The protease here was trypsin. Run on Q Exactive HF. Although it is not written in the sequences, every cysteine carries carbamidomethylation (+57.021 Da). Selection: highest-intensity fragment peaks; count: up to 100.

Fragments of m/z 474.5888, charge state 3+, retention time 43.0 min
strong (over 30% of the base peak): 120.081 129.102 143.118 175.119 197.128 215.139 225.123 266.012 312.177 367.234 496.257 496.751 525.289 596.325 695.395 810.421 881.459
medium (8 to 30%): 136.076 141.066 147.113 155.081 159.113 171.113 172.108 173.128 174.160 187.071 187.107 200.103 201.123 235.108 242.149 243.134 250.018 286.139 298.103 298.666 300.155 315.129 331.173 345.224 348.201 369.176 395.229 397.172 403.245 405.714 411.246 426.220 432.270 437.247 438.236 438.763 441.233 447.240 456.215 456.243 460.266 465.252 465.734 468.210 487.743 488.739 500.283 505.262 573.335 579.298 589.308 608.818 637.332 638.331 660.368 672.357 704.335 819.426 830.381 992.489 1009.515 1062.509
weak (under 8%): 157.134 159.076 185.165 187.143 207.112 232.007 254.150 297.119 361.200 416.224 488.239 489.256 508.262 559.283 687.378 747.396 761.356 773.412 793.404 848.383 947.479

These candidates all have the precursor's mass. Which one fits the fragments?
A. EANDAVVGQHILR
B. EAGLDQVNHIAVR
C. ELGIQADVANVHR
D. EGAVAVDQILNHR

C: ELGIQADVANVHR.

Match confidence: 99%
Interpreted peaks:
143.118 → int. LG-28
159.076 → int. AD-28
171.113 → int. LG
172.108 → int. QA-28
175.119 → y1
187.071 → int. AD
200.103 → int. QA
215.139 → a2
225.123 → b2-18
242.149 → int. IQ
243.134 → b2
286.139 → int. ADV
298.666 → y5^2
300.155 → b3
312.177 → y2
315.129 → int. QAD
348.201 → y6^2
395.229 → b4-18
405.714 → y7^2
411.246 → y3
441.233 → y8^2
496.257 → y9-18^2
496.751 → y9-17^2
505.262 → y9^2
508.262 → y4-17
525.289 → y4
579.298 → y5-17
596.325 → y5
695.395 → y6
810.421 → y7
881.459 → y8
992.489 → y9-17
1009.515 → y9
Further peaks fit a co-eluting peptide: RFGVEDGSVEGLR, 3+, precursor 474.24. Ions: y3 345.224, b3 361.200, b4 460.266, y5 573.335, b5 589.308, y6 660.368, b6 704.335, b7 761.356, b8 848.383